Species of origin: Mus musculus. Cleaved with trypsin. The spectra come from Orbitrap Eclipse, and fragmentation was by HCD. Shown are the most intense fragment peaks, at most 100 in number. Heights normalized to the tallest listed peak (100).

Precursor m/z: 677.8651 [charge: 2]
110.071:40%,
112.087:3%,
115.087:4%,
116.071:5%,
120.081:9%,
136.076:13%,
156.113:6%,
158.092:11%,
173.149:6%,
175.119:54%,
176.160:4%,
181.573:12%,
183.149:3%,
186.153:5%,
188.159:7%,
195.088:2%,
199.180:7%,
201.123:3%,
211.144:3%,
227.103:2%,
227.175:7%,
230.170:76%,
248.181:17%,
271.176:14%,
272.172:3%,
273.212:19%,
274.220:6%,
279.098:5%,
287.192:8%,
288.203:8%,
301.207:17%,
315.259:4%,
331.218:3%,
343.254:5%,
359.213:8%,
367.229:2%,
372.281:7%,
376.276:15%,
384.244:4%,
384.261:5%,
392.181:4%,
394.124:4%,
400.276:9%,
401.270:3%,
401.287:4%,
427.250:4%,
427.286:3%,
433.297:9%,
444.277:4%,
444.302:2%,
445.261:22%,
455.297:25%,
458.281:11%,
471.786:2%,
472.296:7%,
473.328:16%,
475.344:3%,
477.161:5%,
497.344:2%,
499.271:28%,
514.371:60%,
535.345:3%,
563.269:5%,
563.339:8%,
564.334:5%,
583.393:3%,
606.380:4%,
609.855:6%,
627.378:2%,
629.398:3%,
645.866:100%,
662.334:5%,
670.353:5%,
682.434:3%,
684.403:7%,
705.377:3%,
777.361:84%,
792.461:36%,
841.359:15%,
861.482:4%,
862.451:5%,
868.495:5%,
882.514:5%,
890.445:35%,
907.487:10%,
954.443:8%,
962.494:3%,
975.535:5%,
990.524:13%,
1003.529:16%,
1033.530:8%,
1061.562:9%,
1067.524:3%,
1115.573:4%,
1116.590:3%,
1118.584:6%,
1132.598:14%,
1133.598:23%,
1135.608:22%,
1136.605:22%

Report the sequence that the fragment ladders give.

The precursor is at m/z 677.8651, its charge is 2+, and its neutral mass is 1353.716 Da.

y series from the C-terminal end, starting value H2O + H+ (19.018):
y1 175.119: +156.101 = R
y2 288.203: +113.084 = L/I
y3 401.287: +113.084 = L/I
y4 514.371: +113.084 = L/I
y5 629.398: +115.027 = D
y6 792.461: +163.063 = Y
y7 907.487: +115.026 = D
Delta (MH+ - last y): 447.24 = a gap (could be A + M(+15.99), or M + S, after taking off the terminal +229.16, in either order)

b ions in order from the N-terminus, measured from a proton (1.007):
b1 301.207: +300.200 = A with the terminal +229.16
b3 563.269: +262.062 = a gap (could be D + M(+15.99), or M + M, in either order)
b5 841.359: +278.090 = a gap (could be D + Y, or F + M, or M + M(+15.99), in either order)
b6 954.443: +113.084 = L/I
b7 1067.524: +113.081 = L/I
From the last b ion to the whole peptide (MH+, less water): 269.19 = a gap (could be L/I + R, in either order)

Between the cleavages of b 301.207 and y 907.487, by the precursor mass: 147.04 = M(+15.99)

The match is the peptide (tmt)-AM(ox)DYDLLLR. Its calculated mass is 1353.717 Da. The steps do not tell L from I, so the letters chosen there are not shown by the ladders.

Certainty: 99%
Fragment annotation:
| m/z | ion |
|---|---|
| 175.12 | y1 |
| 288.20 | y2 |
| 401.29 | y3 |
| 514.37 | y4 |
| 629.40 | y5 |
| 792.46 | y6 |
| 907.49 | y7 |
| 301.21 | b1 |
| 563.27 | b3 |
| 841.36 | b5 |
| 954.44 | b6 |
| 1067.52 | b7 |
| 158.09 | y1-NH3 |
| 271.18 | y2-NH3 |
| 384.26 | y3-NH3 |
| 497.34 | y4-NH3 |
| 990.52 | y8-CH4SO |
| 384.24 | b2-CH4SO |
| 499.27 | b3-CH4SO |
| 662.33 | b4-CH4SO |
| 777.36 | b5-CH4SO |
| 890.45 | b6-CH4SO |
| 1003.53 | b7-CH4SO |
| 273.21 | a1 |
| 645.87 | precursor-CH4SO++ |
| 392.18 | internal YDL |
| 394.12 | internal DYD |
| 112.09 | imm(R-NH3) |
| 136.08 | imm(Y) |
| 230.17 | whole tag |